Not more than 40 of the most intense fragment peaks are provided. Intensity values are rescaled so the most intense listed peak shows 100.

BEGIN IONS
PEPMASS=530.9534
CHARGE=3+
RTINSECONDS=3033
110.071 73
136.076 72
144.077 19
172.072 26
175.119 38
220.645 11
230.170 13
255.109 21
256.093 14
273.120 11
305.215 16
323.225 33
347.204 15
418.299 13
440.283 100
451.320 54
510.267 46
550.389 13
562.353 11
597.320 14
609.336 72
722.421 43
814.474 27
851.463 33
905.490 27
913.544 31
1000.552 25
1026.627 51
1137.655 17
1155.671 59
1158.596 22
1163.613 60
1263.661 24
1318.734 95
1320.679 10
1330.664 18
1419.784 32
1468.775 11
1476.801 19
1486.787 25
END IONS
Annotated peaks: Y immonium (136.076) | y_1 (175.119) | intact tag (305.215) | y_3 (347.204) | y_4 (510.267) | y_5 (609.336) | y_6 (722.421) | y_7 (851.463)
Suggested sequence: (tmtpro)-NGTYELVYTAR [very high, 99%]
Modifications: a TMTpro tag on the N-terminus | Formula: C65[13C]7H112N16[15N]2O22 | Calculated monoisotopic mass: 1589.8374 Da | Error: +0.6 ppm | Backbone bonds with an ion: 6 of 10

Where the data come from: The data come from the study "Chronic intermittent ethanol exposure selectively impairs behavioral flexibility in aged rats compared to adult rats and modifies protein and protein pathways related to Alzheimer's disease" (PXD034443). Sample: Rattus norvegicus. Experimental condition: material: hippocampus; time: young adult (8 weeks old at start); tmt mix: ethanol gavage and water gavage rats; fraction: 2. The digestion used trypsin. Instrument of acquisition: Q Exactive HF.